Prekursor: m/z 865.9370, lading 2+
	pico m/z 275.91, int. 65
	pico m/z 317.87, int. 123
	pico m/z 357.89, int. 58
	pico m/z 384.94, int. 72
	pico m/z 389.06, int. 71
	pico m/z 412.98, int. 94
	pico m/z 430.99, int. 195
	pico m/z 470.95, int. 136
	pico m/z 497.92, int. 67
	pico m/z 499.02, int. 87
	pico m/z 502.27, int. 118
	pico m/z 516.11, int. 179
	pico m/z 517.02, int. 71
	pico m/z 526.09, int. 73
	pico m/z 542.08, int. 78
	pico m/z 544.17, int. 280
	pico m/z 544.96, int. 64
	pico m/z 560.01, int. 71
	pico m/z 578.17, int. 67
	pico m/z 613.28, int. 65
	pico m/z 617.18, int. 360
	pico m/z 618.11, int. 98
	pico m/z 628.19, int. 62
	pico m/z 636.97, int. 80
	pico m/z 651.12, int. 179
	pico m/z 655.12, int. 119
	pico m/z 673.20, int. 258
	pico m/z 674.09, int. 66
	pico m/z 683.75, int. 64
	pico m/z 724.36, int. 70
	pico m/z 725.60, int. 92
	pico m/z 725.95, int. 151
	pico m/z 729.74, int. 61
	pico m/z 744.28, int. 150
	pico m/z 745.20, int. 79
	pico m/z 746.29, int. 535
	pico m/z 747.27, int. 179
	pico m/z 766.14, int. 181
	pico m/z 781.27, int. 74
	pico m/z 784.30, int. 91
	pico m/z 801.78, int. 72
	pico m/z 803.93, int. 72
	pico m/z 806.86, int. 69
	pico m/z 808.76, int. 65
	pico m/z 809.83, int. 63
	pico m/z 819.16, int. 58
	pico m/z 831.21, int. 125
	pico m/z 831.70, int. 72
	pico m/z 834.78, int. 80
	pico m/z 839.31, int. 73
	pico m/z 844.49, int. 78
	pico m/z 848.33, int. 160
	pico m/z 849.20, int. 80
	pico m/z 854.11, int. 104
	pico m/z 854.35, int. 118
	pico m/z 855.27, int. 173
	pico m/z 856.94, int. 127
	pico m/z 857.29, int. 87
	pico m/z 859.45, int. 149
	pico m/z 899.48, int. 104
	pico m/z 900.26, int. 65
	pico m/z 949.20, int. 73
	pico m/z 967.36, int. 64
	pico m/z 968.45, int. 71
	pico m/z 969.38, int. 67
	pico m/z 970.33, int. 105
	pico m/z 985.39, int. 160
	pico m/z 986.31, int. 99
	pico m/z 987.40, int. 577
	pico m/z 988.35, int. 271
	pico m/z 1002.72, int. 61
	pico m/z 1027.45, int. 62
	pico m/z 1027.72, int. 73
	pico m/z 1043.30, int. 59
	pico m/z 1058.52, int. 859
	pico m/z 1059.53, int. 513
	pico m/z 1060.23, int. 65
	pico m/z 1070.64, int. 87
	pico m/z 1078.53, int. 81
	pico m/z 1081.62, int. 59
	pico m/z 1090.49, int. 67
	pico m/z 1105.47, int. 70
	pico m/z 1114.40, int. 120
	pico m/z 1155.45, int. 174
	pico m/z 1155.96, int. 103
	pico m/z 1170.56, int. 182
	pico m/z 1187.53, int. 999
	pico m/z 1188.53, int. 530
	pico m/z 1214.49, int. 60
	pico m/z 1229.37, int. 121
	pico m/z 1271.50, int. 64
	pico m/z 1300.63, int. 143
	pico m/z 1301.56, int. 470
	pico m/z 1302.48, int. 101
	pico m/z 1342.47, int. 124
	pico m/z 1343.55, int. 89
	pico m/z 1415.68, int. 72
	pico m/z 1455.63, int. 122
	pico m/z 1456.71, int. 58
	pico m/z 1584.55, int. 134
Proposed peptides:
* LSDDIEAQIEDLLEK, 0.99
Modifications: none
Calculated mass: 1729.8622 Da
Precursor mass error: -1.6 ppm
Share of listed intensity explained: 60%
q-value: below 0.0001
Measured neutral mass: 1729.859 Da
Stretches of unproven order: L1-D3
Annotated peaks: 389.06 = y3; 502.27 = y4; 617.18 = y5; 746.29 = y6; 859.45 = y7; 987.40 = y8; 1058.52 = y9; 1187.53 = y10; 1300.63 = y11; 1415.68 = y12; 430.99 = b4; 544.17 = b5; 673.20 = b6; 744.28 = b7; 985.39 = b9; 1114.40 = b10; 1229.37 = b11; 1342.47 = b12; 1455.63 = b13; 1584.55 = b14; 412.98 = b4-H2O; 526.09 = b5-H2O; 655.12 = b6-H2O; 854.35 = b8-H2O; 855.27 = b8-NH3; 967.36 = b9-H2O; 968.45 = b9-NH3; 516.11 = a5; 856.94 = precursor-H2O++; 618.11 = y5 isotope; 674.09 = b6 isotope; 745.20 = b7 isotope; 747.27 = y6 isotope; 986.31 = b9 isotope; 988.35 = y8 isotope; 1059.53 = y9 isotope; 1188.53 = y10 isotope; 1343.55 = b12 isotope; 1456.71 = b13 isotope

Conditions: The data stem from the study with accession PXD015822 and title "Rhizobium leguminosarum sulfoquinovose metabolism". organism=Rhizobium cf. leguminosarum. Sample conditions: material: whole cell lysate; treatment: sulfoquinovose. Proteins were subjected to digestion with trypsin. The peptide ions were fragmented by CID; the mass spectrometer was LTQ Orbitrap Elite. Low-resolution MS/MS; allow 0.5 m/z on fragment masses.